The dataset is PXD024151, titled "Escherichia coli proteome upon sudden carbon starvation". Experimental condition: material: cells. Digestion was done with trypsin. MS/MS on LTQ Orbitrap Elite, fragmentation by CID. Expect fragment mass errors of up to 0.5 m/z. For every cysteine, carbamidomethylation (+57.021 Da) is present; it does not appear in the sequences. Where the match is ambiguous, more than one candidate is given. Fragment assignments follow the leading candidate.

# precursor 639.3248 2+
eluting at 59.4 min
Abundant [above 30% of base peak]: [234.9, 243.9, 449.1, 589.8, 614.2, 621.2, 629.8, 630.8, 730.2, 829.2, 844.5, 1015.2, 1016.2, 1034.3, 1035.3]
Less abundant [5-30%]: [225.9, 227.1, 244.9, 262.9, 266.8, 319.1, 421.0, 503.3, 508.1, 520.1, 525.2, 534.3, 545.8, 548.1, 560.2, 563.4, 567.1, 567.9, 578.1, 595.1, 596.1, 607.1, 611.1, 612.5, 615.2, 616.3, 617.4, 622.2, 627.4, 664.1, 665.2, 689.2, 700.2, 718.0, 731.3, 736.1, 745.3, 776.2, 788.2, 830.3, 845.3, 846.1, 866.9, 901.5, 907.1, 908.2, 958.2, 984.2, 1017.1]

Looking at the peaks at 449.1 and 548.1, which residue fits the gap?
Spacing 99.0 -> valine (V), residue mass 99.1.

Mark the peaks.
y2 243.9 | y7 730.2 | y8 829.2 | y9 958.2 | y10 1015.2 | y10(2+) 508.1 | y11(2+) 589.8 | b2 262.9 | b4 449.1 | b5 548.1 | b10 1034.3 | a2 234.9 | a4 421.0 | a5 520.1 | y7 13C 731.3 | y8 13C 830.3 | y10 13C 1016.2 | b10 13C 1035.3

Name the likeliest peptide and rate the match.
- VYGEVDSNGIPK (confidence 99%)

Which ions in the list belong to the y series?
y2, y7, y8, y9, y10 and y11.